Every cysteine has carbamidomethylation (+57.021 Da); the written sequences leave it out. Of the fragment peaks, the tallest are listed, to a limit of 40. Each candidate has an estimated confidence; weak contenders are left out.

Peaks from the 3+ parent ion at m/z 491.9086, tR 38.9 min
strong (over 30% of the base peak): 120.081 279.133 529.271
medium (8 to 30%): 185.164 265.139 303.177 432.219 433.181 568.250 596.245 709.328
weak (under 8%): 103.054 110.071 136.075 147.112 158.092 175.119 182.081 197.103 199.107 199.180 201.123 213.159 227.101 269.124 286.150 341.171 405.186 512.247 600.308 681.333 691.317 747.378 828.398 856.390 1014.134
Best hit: EPSHYIFAPEQR, 99%
Share of listed intensity explained: 57%; Backbone bonds with an ion: 7 of 11; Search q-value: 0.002; Observed mass: 1472.704 Da; Residues whose order the peaks leave open: E1-P2, S3-I6
Peak identities:
- imm(H), 110.071
- imm(F), 120.081
- imm(Y), 136.075
- y1-NH3, 158.092
- y1, 175.119
- a2, 199.107
- b2, 227.101
- y4++, 265.139
- y2-NH3, 286.150
- y2, 303.177
- y3, 432.219
- b4-H2O, 433.181
- y4-NH3, 512.247
- y4, 529.271
- b5-H2O, 596.245
- y5, 600.308
- b6-H2O, 709.328
- y6, 747.378
- b7-H2O, 856.390

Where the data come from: Digestion of the proteins employed trypsin. Measurements were performed with Q Exactive as the instrument.